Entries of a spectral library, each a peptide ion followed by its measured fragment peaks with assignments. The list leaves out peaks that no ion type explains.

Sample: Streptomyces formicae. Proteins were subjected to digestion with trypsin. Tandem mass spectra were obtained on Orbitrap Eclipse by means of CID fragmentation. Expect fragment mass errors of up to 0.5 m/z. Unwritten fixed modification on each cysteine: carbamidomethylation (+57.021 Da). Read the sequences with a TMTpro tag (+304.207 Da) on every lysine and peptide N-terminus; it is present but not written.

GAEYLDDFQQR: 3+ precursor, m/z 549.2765
175.1[6] [y1]|303.2[21] [y2]|404.7[20] [y6(2+)]|419.8[88] [b5(2+)]|431.2[18] [y3]
461.2[27] [y7(2+)]|477.2[17] [b6(2+)]|534.8[21] [b7(2+)]|543.0[31] [y8(2+)]|562.3[38] [b3]
578.3[22] [y4]|598.3[16] [y9-H2O(2+)]|608.3[31] [b8(2+)]|693.3[23] [y5]|694.3[10] [y5 M+1]
707.4[11] [b4-H2O]|725.4[100] [b4]|726.4[19] [b4 M+1]|736.3[18] [b10(2+)]|808.3[94] [y6]
809.3[24] [y6 M+1]|838.5[17] [b5]|921.4[6] [y7]|1068.5[12] [b7]
Confidence: 99%

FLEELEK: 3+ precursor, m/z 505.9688
290.7[13] [y2(2+)]|347.2[14] [y3(2+)]|411.7[4] [y4(2+)]|451.3[93] [y1]|468.7[100] [b5(2+)]
533.3[57] [b6(2+) or y6(2+)]|562.3[5] [y2-H2O]|565.3[3] [b2]|580.4[69] [y2]|694.4[11] [b3]
695.5[2] [b3 M+1]|823.4[59] [b4]|824.4[16] [b4 M+1]|918.5[2] [b5-H2O]|936.5[10] [b5]
937.5[2] [b5 M+1]
Confidence: 99%